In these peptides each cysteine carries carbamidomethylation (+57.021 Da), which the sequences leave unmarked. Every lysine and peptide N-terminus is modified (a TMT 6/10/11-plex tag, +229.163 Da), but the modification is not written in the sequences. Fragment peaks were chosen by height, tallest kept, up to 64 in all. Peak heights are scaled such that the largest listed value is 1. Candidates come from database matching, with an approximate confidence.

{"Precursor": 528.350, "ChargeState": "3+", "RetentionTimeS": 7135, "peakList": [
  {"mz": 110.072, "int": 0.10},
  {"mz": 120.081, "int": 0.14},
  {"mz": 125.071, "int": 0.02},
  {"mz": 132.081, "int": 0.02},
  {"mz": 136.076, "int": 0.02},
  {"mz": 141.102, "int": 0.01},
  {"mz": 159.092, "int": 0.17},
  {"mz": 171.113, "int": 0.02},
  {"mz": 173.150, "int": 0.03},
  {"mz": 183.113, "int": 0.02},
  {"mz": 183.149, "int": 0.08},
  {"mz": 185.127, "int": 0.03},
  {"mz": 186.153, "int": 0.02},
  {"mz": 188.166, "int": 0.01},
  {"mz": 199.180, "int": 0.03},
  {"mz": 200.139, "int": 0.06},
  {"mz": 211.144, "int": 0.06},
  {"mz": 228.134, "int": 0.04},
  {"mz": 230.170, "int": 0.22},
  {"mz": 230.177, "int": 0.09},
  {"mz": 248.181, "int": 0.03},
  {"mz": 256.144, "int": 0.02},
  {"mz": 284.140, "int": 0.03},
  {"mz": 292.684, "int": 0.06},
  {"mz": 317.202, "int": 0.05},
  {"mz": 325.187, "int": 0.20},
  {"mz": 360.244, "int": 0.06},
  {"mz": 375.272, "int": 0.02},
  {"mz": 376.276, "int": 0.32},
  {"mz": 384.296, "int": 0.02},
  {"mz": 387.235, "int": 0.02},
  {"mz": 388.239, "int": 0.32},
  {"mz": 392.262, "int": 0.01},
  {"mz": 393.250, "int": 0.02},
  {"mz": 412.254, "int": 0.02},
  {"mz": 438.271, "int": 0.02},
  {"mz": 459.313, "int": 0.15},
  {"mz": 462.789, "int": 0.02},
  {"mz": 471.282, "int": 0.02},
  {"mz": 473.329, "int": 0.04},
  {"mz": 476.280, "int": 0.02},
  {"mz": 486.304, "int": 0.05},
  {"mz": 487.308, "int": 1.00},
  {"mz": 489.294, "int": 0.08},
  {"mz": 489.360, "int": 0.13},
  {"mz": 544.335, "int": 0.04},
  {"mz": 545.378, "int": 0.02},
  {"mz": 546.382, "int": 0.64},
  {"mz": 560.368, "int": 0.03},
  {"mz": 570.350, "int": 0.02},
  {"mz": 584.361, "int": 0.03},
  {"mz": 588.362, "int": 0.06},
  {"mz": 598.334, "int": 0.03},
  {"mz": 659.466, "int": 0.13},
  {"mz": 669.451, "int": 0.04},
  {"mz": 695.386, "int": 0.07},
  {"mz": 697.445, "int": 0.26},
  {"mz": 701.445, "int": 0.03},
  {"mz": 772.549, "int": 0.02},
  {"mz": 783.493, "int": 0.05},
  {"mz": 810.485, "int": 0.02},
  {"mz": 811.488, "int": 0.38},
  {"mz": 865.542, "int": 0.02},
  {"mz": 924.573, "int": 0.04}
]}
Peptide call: SAVPLNLIGLK
Match confidence: confident
Also possible: n/a
Modified residues: only the fixed ones | Formula: C68[13C]8H133N15[15N]2O18 | Theoretical neutral mass: 1582.0224 Da | Cleavages seen: 10 of 10 | Organism: Homo sapiens | Precursor neutral mass: 1582.028 Da | Residues the ladder does not order: none
Identified fragments: 376.276 [y1]; 489.360 [y2]; 546.382 [y3]; 659.466 [y4]; 772.549 [y5]; 317.202 [b1]; 388.239 [b2]; 487.308 [b3]; 584.361 [b4]; 697.445 [b5]; 811.488 [b6]; 924.573 [b7]; 360.244 [a2]; 459.313 [a3]; 669.451 [a5]; 783.493 [a6]; 171.113 [AV internal]; 183.149 [PL-CO internal]; 200.139 [LN-CO internal]; 211.144 [PL internal]; 228.134 [LN internal]; 325.187 [PLN internal]; 438.271 [PLNL internal]; 230.170 [cleaved tag]

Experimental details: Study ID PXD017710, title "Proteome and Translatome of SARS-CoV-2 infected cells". Sample from Homo sapiens. Sample details: run type: fraction series; material: cells; fraction: 8. The digest was prepared with trypsin. Measured on Q Exactive HF (HCD).